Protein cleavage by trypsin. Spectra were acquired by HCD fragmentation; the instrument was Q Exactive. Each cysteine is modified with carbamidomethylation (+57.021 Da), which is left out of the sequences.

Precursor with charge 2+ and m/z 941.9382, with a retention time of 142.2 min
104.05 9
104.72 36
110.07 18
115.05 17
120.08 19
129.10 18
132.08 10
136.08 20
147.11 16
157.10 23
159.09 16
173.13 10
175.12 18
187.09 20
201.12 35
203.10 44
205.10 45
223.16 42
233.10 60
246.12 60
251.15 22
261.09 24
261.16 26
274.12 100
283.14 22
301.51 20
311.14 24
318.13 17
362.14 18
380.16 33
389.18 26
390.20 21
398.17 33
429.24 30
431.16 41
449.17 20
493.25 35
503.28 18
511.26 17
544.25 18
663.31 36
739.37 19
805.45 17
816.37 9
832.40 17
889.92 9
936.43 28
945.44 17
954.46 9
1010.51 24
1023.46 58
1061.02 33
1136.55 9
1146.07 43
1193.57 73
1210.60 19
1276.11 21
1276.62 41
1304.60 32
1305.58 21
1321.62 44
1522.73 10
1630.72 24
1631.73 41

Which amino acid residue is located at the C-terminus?
Lysine, symbol K.

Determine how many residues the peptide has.
It has 16 residues.

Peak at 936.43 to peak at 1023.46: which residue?
The separation is 87.03, consistent with serine (S) at residue mass 87.03.

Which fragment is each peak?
{"147.11": "y1", "261.16": "y2", "390.20": "y3", "503.28": "y4", "663.31": "y5", "936.43": "y7", "1023.46": "y8", "1136.55": "y9", "1193.57": "y10", "1321.62": "y11", "233.10": "b2", "362.14": "b3", "449.17": "b4", "129.10": "y1-H2O", "1304.60": "y11-NH3", "431.16": "b4-H2O", "544.25": "b5-H2O", "205.10": "a2", "104.05": "immonium M", "159.09": "immonium W"}

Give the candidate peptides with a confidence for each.
TMESIQGLSSWCLENK [fairly high, 95%]

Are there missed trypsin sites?
Missed cleavages: none.

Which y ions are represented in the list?
y1, y2, y3, y4, y5, y7, y8, y9, y10 and y11.

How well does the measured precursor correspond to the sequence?
The m/z should be 941.9373 in theory, so the error is +0.9 ppm.